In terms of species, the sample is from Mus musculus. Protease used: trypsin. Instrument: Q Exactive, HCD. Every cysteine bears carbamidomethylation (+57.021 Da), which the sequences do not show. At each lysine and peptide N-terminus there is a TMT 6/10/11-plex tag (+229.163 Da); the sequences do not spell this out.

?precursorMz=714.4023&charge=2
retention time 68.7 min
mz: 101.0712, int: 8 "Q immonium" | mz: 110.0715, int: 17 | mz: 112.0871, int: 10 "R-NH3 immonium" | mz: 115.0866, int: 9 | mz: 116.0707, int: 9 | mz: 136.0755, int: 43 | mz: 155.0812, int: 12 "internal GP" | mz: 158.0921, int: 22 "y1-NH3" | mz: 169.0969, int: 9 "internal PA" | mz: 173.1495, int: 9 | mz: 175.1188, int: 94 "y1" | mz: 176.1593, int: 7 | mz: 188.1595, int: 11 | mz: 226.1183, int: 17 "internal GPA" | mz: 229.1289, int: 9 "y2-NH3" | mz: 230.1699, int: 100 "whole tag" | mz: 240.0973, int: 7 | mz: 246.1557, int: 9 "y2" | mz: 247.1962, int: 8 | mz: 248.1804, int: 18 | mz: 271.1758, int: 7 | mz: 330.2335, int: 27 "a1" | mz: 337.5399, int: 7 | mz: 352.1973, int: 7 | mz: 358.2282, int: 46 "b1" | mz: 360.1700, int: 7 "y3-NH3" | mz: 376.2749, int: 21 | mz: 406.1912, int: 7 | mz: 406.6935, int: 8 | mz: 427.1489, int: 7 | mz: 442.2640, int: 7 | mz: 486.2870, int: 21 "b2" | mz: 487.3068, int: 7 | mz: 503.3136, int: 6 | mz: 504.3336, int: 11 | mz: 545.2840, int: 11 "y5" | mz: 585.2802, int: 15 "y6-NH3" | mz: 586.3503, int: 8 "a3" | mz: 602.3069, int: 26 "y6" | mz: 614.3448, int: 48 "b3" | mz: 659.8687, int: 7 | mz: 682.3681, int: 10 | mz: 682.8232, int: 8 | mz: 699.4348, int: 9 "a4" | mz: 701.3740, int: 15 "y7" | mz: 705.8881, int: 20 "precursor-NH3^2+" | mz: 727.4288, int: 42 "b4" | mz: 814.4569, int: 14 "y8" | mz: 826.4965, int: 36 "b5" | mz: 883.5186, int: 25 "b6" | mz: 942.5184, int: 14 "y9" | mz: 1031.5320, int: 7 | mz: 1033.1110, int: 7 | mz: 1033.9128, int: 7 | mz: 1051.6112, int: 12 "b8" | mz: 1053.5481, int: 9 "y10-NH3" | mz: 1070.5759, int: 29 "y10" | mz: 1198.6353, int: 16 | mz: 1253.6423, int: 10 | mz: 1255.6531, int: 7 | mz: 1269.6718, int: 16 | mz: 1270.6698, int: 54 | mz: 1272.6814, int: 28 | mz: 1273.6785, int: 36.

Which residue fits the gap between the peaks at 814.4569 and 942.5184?
Measured gap 128.0615 versus residue mass 128.0586: a match to glutamine (Q).

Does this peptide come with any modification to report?
Negative.

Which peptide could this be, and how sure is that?
QQQLVGPAMAR
Confidence in the match: very strong

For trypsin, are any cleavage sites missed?
No site was missed.

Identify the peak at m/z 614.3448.
The peak at m/z 614.3448 belongs to b3, i.e. the first 3 residues (QQQ), charge 1+.